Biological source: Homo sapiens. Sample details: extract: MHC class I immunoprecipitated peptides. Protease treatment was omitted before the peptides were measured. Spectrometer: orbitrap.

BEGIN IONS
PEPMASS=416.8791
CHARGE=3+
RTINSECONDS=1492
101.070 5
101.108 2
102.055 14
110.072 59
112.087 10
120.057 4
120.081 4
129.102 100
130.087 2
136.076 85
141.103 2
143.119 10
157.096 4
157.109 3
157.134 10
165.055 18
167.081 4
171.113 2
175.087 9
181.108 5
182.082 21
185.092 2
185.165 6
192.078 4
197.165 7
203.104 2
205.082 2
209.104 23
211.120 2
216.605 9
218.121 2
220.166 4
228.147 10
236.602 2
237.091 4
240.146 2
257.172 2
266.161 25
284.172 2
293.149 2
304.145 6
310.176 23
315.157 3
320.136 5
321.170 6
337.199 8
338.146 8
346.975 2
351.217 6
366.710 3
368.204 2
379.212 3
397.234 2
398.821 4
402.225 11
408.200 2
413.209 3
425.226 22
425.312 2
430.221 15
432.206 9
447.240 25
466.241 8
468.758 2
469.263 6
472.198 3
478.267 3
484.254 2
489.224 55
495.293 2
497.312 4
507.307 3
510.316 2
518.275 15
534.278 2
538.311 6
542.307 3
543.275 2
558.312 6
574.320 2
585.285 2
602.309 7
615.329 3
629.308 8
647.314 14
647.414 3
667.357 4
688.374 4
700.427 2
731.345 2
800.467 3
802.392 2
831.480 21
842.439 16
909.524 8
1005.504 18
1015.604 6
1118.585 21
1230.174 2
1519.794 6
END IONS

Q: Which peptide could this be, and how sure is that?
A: RM[+15.9949]QGLEAHKY
Confidence: firm

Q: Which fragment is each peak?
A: 182.082 = y1 | 310.176 = y2 | 447.240 = y3 | 518.275 = y4 | 647.314 = y5 | 304.145 = b2 | 432.206 = b3 | 216.605 = b3(2+) | 489.224 = b4 | 602.309 = b5 | 731.345 = b6 | 802.392 = b7 | 534.278 = b9(2+) | 293.149 = y2-NH3 | 629.308 = y5-H2O | 315.157 = y5-H2O(2+) | 240.146 = b2-CH4SO | 368.204 = b3-CH4SO | 425.226 = b4-CH4SO | 472.198 = b4-NH3 | 236.602 = b4-NH3(2+) | 538.311 = b5-CH4SO | 585.285 = b5-NH3 | 667.357 = b6-CH4SO | 320.136 = internal EAH-H2O | 337.199 = internal AHK | 338.146 = internal EAH | 466.241 = internal EAHK | 101.070 = imm. Q | 101.108 = imm. K | 102.055 = imm. E | 110.072 = imm. H | 112.087 = imm. R-NH3 | 136.076 = imm. Y

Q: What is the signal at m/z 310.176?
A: The peak at m/z 310.176 comes from y2, that is, the last 2 residues (KY), charge 1+.

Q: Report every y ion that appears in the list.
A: y1, y2, y3, y4 and y5.